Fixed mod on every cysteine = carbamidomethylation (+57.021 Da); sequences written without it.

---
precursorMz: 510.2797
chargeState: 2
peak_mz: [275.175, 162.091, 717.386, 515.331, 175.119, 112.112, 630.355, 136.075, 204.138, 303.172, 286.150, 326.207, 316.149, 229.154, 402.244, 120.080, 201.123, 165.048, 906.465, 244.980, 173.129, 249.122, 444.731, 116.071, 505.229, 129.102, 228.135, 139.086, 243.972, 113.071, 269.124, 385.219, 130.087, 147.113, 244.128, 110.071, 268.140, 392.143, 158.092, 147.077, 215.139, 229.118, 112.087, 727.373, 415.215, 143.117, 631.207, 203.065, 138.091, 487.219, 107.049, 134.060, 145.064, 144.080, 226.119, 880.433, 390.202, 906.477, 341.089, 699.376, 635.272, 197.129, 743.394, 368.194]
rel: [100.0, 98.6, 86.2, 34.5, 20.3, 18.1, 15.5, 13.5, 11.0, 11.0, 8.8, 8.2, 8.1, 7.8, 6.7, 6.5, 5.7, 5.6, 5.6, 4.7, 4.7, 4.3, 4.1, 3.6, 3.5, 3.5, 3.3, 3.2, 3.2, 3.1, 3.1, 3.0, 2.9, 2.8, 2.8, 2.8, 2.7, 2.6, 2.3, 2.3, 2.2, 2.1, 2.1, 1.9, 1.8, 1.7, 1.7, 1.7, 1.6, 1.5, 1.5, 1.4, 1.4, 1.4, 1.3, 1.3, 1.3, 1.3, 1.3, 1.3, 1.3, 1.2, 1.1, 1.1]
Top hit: none found
Observed mass: 1018.545 Da

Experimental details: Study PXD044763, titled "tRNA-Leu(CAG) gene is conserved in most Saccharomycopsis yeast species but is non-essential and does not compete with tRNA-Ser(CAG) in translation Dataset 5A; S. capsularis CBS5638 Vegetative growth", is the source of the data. organism=Saccharomycopsis capsularis. Recorded for this sample: strain: CBS5638; material: cells; time: 3 days (vegetative growth); medium: YPD agar. The digesting enzyme was trypsin. The instrument used was Q Exactive. The software merged each recognised isotope cluster into one peak at charge 1.